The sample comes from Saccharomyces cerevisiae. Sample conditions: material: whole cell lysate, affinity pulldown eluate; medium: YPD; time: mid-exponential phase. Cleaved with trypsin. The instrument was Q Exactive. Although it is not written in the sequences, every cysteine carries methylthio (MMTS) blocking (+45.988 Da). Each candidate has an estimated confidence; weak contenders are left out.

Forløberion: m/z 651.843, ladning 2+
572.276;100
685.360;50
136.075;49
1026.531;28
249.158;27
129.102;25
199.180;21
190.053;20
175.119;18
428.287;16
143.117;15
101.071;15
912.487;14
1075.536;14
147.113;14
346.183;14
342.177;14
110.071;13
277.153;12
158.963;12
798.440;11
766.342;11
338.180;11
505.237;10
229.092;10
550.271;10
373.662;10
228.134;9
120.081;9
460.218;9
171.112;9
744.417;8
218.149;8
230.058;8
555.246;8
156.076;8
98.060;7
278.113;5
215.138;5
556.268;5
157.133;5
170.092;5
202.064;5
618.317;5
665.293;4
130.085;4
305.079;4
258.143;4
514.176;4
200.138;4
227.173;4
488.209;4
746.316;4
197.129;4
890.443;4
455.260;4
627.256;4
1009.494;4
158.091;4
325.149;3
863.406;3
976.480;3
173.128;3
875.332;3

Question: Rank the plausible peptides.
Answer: IYNNLLPEGNR
Est. probability: 99%
Runners-up: nothing close

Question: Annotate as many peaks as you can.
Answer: 136.075 -> immonium Y | 158.091 -> y1-NH3 | 175.119 -> y1 | 199.180 -> internal-LL-CO | 200.138 -> internal-NL-CO | 227.173 -> internal-LL | 228.134 -> internal-NL | 229.092 -> internal-NN | 249.158 -> a2 | 277.153 -> b2 | 278.113 -> internal-YN | 342.177 -> internal-NNL | 346.183 -> y3 | 455.260 -> internal-NNLL | 488.209 -> b4-NH3 | 505.237 -> b4 | 555.246 -> y5-NH3 | 572.276 -> y5 | 618.317 -> b5 | 685.360 -> y6 | 798.440 -> y7 | 912.487 -> y8 | 1009.494 -> y9-NH3 | 1026.531 -> y9

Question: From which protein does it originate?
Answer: Methylenetetrahydrofolate dehydrogenase [NAD(+)] (MTD1, Q02046), residues 164 to 174.